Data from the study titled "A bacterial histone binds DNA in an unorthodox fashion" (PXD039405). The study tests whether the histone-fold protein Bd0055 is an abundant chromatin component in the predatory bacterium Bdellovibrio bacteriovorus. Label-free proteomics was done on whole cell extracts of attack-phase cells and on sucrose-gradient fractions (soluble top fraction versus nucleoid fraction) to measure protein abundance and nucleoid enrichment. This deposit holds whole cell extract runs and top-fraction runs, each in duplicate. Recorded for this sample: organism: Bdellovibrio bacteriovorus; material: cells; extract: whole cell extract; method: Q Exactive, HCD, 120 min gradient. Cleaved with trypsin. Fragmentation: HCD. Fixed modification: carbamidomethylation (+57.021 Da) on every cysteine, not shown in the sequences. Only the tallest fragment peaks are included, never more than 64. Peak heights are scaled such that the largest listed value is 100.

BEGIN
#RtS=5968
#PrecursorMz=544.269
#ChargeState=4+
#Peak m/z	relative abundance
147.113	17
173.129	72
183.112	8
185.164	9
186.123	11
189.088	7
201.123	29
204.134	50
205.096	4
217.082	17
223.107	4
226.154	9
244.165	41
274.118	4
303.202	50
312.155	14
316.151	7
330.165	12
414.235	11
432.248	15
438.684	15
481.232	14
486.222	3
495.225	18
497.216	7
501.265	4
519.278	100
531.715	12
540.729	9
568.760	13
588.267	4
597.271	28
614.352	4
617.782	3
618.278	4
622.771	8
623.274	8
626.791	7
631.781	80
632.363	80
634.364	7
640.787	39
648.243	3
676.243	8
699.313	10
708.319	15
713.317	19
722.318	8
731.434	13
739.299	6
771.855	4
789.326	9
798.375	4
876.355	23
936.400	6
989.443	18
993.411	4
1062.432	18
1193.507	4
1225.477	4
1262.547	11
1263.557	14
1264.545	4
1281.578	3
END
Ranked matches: {"TVNDGHDHLFGSYVLSEVGK": "very strong, 99%"}
PTMs: none | Elemental formula: C96H144N26O32 | Theoretical neutral mass: 2173.0440 Da | Intensity explained: 78% | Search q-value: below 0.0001 | Precursor neutral mass: 2173.047 Da | Order not shown by the fragments: T1-V2, N3-D7
Assignments:
ion	m/z
y(1)	147.11
y(2)	204.13
y(3)	303.20
y(4)	432.25
y(5)	519.28
y(6)	632.36
y(7)	731.43
b(2)	201.12
b(7)	739.30
b(8)	876.36
b(8)²⁺	438.68
b(9)	989.44
b(9)²⁺	495.23
b(10)²⁺	568.76
b(11)²⁺	597.27
b(12)²⁺	640.79
b(13)²⁺	722.32
b(14)²⁺	771.86
y(2)-H2O	186.12
y(4)-H2O	414.24
y(5)-H2O	501.27
y(6)-H2O	614.35
b(2)-H2O	183.11
b(9)-H2O²⁺	486.22
b(11)-H2O²⁺	588.27
b(12)-H2O	1262.55
b(12)-H2O²⁺	631.78
b(13)-H2O²⁺	713.32
a(2)	173.13
int(SE-CO)	189.09
int(FG)	205.10
int(SE)	217.08
int(LSE-H2O)	312.16
int(SEV)	316.15
int(LSE)	330.17
b(12)-H2O iso1	1263.56